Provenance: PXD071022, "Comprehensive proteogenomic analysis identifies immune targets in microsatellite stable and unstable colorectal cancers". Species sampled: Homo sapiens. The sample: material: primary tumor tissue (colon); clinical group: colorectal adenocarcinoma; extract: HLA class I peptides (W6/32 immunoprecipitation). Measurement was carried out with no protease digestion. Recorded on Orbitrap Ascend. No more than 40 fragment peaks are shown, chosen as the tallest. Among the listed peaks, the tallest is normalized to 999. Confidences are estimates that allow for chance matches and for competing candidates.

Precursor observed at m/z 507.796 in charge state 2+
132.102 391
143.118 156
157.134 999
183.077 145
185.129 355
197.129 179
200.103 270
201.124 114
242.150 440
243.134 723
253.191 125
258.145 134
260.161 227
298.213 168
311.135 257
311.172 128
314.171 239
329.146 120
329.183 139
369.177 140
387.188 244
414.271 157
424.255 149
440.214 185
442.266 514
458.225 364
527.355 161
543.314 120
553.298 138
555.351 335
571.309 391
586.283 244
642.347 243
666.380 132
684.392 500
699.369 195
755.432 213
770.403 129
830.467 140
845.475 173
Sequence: ISQLELAQL
Estimated probability: 0.50
Lower-ranked matches: ALISGIEAQL, 0.40
More than one sequence is compatible with the scan.
Precursor neutral mass: 1013.577 Da
Fragment ions (best match):
y1 132.102
b2 201.124
y2-H2O 242.150
y2-NH3 243.134
y2 260.161
b3-H2O 311.172
y3-NH3 314.171
b3 329.183
a4 414.271
b4-H2O 424.255
b4 442.266
int. SQLE 458.225
a5 543.314
b5-H2O 553.298
b5 571.309
b6-H2O 666.380
b6 684.392
b7 755.432